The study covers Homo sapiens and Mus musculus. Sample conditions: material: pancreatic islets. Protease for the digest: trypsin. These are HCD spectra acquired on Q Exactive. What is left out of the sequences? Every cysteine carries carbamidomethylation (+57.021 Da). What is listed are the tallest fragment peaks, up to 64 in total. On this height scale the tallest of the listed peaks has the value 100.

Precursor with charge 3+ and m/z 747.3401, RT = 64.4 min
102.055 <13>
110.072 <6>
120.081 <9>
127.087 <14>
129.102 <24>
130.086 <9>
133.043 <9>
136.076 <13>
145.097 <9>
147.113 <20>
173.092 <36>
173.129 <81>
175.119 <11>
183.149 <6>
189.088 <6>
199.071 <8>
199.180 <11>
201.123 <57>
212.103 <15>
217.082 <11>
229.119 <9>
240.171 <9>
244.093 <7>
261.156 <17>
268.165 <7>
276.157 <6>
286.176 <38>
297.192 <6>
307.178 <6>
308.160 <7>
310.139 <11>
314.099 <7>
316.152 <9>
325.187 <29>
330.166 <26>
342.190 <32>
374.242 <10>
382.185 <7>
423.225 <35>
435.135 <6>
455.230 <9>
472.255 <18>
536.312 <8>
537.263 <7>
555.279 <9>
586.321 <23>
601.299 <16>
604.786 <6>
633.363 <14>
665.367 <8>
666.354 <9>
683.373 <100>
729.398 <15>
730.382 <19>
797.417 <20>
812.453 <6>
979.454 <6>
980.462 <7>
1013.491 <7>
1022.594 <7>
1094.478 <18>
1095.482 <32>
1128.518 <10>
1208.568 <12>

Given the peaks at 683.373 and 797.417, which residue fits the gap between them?
The distance between the peaks is 114.044, which fits the residue mass of asparagine (N), 114.043.

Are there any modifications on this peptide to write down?
None.

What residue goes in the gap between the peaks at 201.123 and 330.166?
The gap equals 129.043 and corresponds to glutamate (E), which has a residue mass of 129.043.

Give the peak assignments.
147.113: y_1
261.156: y_2
374.242: y_3
586.321: y_5
683.373: y_6
342.190: y_6^2+
797.417: y_7
1013.491: y_9
1128.518: y_10
201.123: b_2
330.166: b_3
129.102: y_1-H2O
130.086: y_1-NH3
665.367: y_6-H2O
1094.478: b_10-H2O
173.129: a_2
145.097: int. TA-CO
173.092: int. TA
189.088: int. ST
199.071: int. SE-H2O
212.103: int. NP
217.082: int. SE
229.119: int. ID
244.093: int. EN
310.139: int. PPD
316.152: int. SID
423.225: int. PPDL
537.263: int. PPDLN
102.055: imm. E
133.043: imm. C(cam)
136.076: imm. Y

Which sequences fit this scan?
SLEYCSTASIDSENPPDLNK
How sure: 99%

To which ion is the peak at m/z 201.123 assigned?
What appears at m/z 201.123 is b_2, namely the first 2 residues (SL), charge 1+.

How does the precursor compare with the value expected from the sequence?
Error +1.5 ppm vs. calculated m/z 747.3390.